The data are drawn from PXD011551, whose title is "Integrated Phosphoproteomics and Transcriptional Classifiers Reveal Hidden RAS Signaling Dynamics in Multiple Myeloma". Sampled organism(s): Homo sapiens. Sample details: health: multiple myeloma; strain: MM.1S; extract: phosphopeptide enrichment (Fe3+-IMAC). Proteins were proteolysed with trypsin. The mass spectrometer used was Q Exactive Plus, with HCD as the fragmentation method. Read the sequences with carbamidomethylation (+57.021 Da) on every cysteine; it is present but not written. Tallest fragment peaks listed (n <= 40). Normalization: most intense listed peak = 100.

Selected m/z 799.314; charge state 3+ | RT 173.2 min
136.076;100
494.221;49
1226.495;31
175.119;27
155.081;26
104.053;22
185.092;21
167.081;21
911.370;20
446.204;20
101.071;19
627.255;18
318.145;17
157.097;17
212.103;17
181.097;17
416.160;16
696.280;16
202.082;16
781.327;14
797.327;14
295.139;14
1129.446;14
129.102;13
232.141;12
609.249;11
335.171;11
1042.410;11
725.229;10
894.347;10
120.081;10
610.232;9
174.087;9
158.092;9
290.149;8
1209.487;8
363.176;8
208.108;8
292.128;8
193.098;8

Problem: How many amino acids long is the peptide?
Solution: It has 21 residues.

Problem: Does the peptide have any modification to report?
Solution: Yes. To report: phosphorylation on T4.

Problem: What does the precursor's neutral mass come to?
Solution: 2394.920 Da, the result of (m/z minus 1.00728) times 3.

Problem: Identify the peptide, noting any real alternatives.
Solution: NSMT[Phospho]PNPGYQPSMNTSDMMGR - 95%

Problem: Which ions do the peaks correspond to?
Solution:
mz,ion
136.076,immonium Y
494.221,y4
1226.495,y11
175.119,y1
155.081,int. PG
104.053,immonium M
185.092,int. PS
167.081,int. PS-18
911.370,y8
446.204,int. PGYQ
101.071,immonium Q
627.255,b6-98
318.145,int. PGY
157.097,int. PS-28
212.103,int. PN
416.160,b4-98
696.280,y6
202.082,b2
781.327,b8-98
797.327,y7
1129.446,y10
232.141,y2
609.249,y5
1042.410,y9
725.229,b6
894.347,y8-17
174.087,a2
158.092,y1-17
363.176,y3
292.128,int. YQ

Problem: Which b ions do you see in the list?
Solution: b2 and b6.

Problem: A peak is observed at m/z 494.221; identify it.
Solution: m/z 494.221 is y4: the last 4 residues (MMGR), charge 1+.